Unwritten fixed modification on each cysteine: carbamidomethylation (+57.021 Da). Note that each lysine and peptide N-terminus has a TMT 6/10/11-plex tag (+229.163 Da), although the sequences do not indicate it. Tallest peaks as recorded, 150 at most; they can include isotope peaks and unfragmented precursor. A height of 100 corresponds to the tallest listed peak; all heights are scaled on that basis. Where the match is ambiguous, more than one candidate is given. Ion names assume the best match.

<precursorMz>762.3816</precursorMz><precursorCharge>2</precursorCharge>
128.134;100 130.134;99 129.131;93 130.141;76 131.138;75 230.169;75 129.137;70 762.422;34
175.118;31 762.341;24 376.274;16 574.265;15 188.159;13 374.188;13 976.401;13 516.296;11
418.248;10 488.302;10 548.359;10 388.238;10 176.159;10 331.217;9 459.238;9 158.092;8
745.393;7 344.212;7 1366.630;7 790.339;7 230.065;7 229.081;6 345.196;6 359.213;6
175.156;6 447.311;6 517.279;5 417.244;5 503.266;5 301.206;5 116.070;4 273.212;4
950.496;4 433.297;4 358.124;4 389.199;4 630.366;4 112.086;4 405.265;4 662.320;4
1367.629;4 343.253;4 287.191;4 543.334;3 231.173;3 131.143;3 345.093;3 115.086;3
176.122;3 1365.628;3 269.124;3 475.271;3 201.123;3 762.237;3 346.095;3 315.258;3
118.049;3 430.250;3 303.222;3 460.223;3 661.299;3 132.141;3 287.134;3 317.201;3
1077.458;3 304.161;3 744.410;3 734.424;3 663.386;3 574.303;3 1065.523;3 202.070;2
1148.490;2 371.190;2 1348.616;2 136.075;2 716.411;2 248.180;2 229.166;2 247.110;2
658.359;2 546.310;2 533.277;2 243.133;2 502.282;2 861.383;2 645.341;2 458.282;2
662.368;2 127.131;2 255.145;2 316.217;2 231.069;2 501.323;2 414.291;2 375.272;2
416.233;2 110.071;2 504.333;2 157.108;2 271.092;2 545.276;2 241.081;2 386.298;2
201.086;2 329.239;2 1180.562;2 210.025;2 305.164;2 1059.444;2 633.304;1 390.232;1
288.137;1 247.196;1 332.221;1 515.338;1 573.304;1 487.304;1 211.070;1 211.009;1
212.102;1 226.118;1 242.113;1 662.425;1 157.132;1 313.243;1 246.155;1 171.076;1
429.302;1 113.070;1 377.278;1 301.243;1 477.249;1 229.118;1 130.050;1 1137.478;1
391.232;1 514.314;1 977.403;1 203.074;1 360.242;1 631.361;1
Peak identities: 376.274 y1 | 447.311 y2 | 548.359 y3 | 663.386 y4 | 734.424 y5 | 950.496 y7 | 1065.523 y8 | 344.212 b1 | 459.238 b2 | 574.265 b3 | 661.299 b4 | 790.339 b5 | 861.383 b6 | 976.401 b7 | 1077.458 b8 | 1148.490 b9 | 429.302 y2-H2O | 716.411 y5-H2O | 1059.444 b8-H2O | 316.217 a1 | 633.304 a4 | 762.341 a5 | 230.169 tag ion | 127.131 reporter | 128.134 reporter | 129.131 reporter | 129.137 reporter | 130.134 reporter | 130.141 reporter | 131.138 reporter | 131.143 reporter | 132.141 reporter isotope | 231.173 tag ion isotope | 377.278 y1 isotope | 977.403 b7 isotope
First choice: NDDSEADTAK
How sure: 99%
Mods: only the fixed ones
Molecular formula: C56[13C]8H104N14[15N]2O26
Protein match: Telomere-associated protein RIF1 (RIF1, Q5UIP0)
Order not shown by the fragments: none

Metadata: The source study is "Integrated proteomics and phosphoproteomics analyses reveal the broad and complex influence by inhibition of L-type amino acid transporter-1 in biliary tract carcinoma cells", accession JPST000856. The sample under study is from Homo sapiens. Sample conditions: strain: KKU-213; material: biliary tract cancer cells; extract: whole proteome. Protein cleavage by trypsin. Recorded on Q Exactive.